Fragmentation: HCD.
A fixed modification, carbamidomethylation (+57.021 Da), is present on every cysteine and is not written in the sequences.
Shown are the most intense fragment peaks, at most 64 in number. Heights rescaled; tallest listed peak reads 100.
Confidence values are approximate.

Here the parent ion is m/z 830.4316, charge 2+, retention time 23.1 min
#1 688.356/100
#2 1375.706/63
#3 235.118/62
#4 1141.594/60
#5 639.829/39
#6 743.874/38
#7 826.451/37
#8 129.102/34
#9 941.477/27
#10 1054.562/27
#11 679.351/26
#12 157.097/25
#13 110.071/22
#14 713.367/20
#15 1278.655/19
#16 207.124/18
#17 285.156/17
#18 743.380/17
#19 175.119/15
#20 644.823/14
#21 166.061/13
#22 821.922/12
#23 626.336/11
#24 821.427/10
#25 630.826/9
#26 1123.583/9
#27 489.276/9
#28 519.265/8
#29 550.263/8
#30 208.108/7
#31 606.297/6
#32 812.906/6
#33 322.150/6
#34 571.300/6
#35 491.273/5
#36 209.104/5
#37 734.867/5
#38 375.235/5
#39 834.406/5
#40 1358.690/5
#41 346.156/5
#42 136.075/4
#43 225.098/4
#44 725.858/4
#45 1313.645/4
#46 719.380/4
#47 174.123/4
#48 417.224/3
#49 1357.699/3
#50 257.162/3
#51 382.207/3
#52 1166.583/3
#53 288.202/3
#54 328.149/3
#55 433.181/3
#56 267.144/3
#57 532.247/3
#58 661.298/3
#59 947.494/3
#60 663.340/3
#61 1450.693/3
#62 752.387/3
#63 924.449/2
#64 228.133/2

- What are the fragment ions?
  110.07: Imm-H
129.10: a2
157.10: b2
175.12: y1
207.12: int. PH-CO
225.10: int. HS
228.13: int. VQ
235.12: int. PH
257.16: a3
267.14: b3-H2O
285.16: b3
288.20: y2
322.15: int. PHS
375.24: y3
382.21: b4
489.28: y4
491.27: a5
519.27: b5
550.26: int. PHSLD
571.30: y10²⁺
606.30: b6
626.34: y5
630.83: y11-H2O²⁺
639.83: y11²⁺
663.34: int. PHSLDL
679.35: y12-H2O²⁺
688.36: y12²⁺
713.37: y6
719.38: b7
734.87: b14-NH3²⁺
743.38: b14²⁺
743.87: y13-NH3²⁺
752.39: y13²⁺
821.43: p-H2O²⁺
821.92: p-NH3²⁺
826.45: y7
834.41: b8
924.45: y8-NH3
941.48: y8
947.49: b9
1054.56: y9
1123.58: y10-H2O
1141.59: y10
1278.66: y11
1357.70: y12-H2O
1358.69: y12-NH3
1375.71: y12

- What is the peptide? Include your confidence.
  GVQPHSLDLSHNSLR
Match confidence: secure, 99%
Also possible: -

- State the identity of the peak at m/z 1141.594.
  Peak at m/z 1141.594, assigned y10: the last 10 residues (SLDLSHNSLR), charge 1+.